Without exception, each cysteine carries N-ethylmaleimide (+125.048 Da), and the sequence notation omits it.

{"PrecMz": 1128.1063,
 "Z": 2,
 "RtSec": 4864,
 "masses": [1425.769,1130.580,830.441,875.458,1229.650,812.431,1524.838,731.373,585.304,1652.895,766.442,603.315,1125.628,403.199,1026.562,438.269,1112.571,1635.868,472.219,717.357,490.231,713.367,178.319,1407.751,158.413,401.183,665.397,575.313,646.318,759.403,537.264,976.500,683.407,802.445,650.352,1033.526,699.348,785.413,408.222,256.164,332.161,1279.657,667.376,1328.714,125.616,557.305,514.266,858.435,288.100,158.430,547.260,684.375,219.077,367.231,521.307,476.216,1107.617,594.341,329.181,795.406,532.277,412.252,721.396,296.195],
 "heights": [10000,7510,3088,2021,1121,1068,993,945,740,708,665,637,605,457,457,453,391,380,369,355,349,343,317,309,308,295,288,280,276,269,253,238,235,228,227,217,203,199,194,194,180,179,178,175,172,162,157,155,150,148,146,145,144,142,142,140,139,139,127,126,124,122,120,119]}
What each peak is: 408.222 is y3 +NFK; 537.264 is y4 +E; 650.352 is y5 +I; 875.458 is y8 +PGA; 976.500 is y9 +T; 1033.526 is y10 +G; 1130.580 is y11 +P; 1229.650 is y12 +V; 1328.714 is y13 +V; 1425.769 is y14 +P; 1524.838 is y15 +V; 1652.895 is y16 +Q; 256.164 is b3 +ALA; 403.199 is b4 +M[+15.9949]; 490.231 is b5 +S; 603.315 is b6 +I; 731.373 is b7 +Q; 830.441 is b8 +V; 1026.562 is b10 +PV; 1125.628 is b11 +V; 858.435 is y8-NH3; 1112.571 is y11-H2O; 1407.751 is y14-H2O; 1635.868 is y16-NH3; 472.219 is b5-H2O; 585.304 is b6-H2O; 667.376 is b7-CH4SO; 713.367 is b7-H2O; 766.442 is b8-CH4SO; 812.431 is b8-H2O; 1107.617 is b11-H2O; 802.445 is a8; 219.077 is int(AM[+15.9949]); 296.195 is int(VPV); 329.181 is int(SIQ); 332.161 is int(LAM[+15.9949]); 438.269 is int(IQVP); 476.216 is int(M[+15.9949]SIQ)
Rank 1: ALAM[+15.9949]SIQVPVVPGTPGAIENFK
How sure: very high, 99%
Mods: oxidation on M4
Cleavages seen: 15 of 21
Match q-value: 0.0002
From protein: Pyruvate carboxylase (FGENESH: predicted gene_9.320, A0A0K3CJJ9)
Protein's organism: Rhodotorula toruloides
Measured neutral mass: 2254.198 Da

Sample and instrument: Organisms in this study: Yarrowia lipolytica and Rhodotorula toruloides. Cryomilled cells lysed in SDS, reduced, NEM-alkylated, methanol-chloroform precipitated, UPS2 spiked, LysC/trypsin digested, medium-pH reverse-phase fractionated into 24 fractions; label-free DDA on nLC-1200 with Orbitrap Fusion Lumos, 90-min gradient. Proteolysis was carried out with trypsin. Fragmentation method: HCD.